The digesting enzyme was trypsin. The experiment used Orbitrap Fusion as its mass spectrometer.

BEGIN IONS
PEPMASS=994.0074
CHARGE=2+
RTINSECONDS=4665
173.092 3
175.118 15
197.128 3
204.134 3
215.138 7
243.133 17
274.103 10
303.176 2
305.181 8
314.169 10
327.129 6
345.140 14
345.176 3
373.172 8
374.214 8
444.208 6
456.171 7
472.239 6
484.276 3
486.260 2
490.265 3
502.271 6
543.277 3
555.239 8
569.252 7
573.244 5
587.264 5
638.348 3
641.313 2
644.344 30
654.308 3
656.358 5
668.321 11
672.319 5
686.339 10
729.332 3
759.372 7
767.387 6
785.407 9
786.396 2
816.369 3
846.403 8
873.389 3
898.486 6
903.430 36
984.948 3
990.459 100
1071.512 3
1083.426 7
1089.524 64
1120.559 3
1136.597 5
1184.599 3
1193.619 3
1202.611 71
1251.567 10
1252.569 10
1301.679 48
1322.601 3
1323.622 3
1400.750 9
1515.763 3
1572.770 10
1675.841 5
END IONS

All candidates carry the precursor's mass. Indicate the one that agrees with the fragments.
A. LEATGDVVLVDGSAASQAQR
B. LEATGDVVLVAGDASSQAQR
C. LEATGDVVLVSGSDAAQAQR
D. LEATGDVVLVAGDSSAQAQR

The answer is C, LEATGDVVLVSGSDAAQAQR. b and y ion matches: 18 for A, 18 for B, 21 for C and 18 for D.

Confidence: 0.99
Fragment assignments: 173.092 int(AT); 175.118 y1; 215.138 a2; 243.133 b2; 274.103 int(TGD); 303.176 y2; 314.169 b3; 345.140 int(ATGD); 373.172 int(TGDV); 374.214 y3; 472.239 b5; 502.271 y4; 569.252 b6-H2O; 587.264 b6; 644.344 y6; 668.321 b7-H2O; 686.339 b7; 759.372 y7; 767.387 b8-H2O; 785.407 b8; 846.403 y8; 898.486 b9; 903.430 y9; 990.459 y10; 1071.512 y11-H2O; 1089.524 y11; 1184.599 y12-H2O; 1202.611 y12; 1301.679 y13; 1400.750 y14; 1515.763 y15